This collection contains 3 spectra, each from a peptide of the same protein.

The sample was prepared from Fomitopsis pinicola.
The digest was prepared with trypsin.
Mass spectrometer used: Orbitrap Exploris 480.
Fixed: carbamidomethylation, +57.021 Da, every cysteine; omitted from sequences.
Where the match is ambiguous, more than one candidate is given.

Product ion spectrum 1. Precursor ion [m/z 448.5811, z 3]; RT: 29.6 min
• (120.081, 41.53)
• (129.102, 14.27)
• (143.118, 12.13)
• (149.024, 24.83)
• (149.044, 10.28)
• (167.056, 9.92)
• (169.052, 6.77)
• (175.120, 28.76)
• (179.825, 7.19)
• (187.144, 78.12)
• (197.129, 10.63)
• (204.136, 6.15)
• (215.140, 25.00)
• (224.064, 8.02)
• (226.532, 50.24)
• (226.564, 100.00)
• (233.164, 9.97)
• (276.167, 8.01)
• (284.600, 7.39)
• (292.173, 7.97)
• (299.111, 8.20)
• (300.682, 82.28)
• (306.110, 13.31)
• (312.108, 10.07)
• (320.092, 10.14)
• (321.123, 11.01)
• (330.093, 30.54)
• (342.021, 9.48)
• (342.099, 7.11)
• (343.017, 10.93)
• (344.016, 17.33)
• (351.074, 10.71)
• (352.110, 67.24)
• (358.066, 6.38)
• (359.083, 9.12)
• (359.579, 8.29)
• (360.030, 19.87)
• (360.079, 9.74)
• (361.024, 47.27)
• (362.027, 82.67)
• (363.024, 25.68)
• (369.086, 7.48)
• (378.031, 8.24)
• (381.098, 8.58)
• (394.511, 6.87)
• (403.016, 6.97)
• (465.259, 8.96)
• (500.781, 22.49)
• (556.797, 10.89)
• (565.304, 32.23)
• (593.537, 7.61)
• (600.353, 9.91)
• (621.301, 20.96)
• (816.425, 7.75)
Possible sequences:
#1 TLEAITDPTARR, probability 99%
Ions assigned: 175.120 is y1; 187.144 is a2; 197.129 is b2-H2O; 215.140 is b2; 292.173 is y5-NH3^2; 300.682 is y5^2; 465.259 is y8^2; 500.781 is y9^2; 556.797 is y10-NH3^2; 565.304 is y10^2; 600.353 is y5; 816.425 is y7

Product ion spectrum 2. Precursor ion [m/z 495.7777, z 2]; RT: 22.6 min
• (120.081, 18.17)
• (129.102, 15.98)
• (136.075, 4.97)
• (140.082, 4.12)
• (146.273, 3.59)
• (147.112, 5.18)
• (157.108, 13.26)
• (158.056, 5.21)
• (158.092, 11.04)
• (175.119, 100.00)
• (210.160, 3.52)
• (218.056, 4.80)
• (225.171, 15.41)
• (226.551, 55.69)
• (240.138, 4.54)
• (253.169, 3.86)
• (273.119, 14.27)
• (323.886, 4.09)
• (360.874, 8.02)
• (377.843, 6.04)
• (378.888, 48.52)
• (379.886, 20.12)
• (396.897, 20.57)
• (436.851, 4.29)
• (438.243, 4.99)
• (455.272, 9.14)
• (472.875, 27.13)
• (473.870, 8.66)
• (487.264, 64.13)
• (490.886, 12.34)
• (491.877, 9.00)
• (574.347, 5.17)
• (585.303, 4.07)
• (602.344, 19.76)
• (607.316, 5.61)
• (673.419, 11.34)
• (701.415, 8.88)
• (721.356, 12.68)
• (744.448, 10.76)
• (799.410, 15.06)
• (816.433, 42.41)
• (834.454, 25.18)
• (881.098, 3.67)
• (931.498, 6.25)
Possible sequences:
#1 RLNAFVDR, probability 99%
Ions assigned: 120.081 is immonium F; 157.108 is y1-H2O; 158.092 is y1-NH3; 175.119 is y1; 253.169 is b2-NH3; 273.119 is y2-NH3; 438.243 is b4-NH3; 455.272 is b4; 487.264 is prec-NH3^2; 574.347 is a5; 585.303 is b5-NH3; 602.344 is b5; 607.316 is y5; 701.415 is b6; 721.356 is y6; 799.410 is b7-NH3; 816.433 is b7; 834.454 is y7

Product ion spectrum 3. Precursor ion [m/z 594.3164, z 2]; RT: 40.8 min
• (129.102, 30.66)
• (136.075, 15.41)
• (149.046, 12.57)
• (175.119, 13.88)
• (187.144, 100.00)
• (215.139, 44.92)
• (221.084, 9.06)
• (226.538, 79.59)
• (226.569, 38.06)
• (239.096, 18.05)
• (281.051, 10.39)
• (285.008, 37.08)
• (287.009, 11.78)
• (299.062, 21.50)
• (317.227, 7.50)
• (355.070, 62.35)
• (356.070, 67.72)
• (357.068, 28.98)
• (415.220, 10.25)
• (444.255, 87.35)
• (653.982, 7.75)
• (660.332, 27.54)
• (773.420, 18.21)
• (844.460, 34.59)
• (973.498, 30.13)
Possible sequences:
#1 TLEAITDPTAR, probability 99%
Ions assigned: 175.119 is y1; 187.144 is a2; 215.139 is b2; 415.220 is b4; 444.255 is y4; 660.332 is y6; 773.420 is y7; 844.460 is y8; 973.498 is y9

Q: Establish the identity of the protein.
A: DIS3-like exonuclease 2 (FOMPIDRAFT_49092, S8G070, Fomitopsis schrenkii).

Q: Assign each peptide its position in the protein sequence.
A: RLNAFVDR (802-809), TLEAITDPTAR (828-838), TLEAITDPTARR (828-839).

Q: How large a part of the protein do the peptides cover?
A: They account for 20 of the protein's 1138 residues (2%).